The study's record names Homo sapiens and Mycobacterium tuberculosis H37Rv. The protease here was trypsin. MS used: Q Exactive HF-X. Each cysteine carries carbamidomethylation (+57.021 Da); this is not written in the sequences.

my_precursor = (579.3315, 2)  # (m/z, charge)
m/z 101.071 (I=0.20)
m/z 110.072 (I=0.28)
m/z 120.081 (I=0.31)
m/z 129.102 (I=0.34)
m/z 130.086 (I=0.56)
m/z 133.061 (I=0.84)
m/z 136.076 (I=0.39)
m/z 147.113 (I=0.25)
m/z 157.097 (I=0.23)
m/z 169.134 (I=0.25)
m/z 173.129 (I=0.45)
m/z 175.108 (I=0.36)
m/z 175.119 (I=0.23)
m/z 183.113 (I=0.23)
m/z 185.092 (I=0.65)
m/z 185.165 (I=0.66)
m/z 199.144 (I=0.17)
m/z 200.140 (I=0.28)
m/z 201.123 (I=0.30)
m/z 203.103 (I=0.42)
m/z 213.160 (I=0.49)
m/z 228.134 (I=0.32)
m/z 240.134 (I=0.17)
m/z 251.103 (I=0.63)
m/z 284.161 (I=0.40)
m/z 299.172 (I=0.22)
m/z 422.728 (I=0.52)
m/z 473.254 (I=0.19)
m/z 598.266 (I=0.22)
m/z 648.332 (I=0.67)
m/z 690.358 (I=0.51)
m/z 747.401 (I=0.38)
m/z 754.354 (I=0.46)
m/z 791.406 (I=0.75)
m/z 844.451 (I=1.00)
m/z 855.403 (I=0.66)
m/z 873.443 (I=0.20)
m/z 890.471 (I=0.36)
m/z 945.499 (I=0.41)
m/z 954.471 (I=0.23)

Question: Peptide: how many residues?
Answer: Peptide length = 11 residues.

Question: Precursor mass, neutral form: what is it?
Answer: With 1.00728 as the proton mass, (m/z − 1.00728) × 2 = 1156.648 Da.

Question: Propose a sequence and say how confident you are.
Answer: IVTPVGISESR
Reliability: confident, 99%

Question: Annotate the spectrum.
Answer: y1 175.119 | a2 185.165 | b2 213.160 | y8^2+ 422.728 | y9^2+ 473.254 | y6 648.332 | y7 747.401 | y8 844.451 | y9 945.499

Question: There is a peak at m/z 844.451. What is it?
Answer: It is y8 at m/z 844.451: the last 8 residues (PVGISESR), charge 1+.

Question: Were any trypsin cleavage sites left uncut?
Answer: Missed sites: 0.

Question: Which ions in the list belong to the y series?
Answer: y1, y6, y7, y8 and y9.

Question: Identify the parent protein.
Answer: Possible alkyldihydroxyacetonephosphate synthase AgpS (Alkyl-DHAP synthase) (Alkylglycerone-phosphate synthase) (agpS, O05784, Mycobacterium tuberculosis), residues 224 to 234.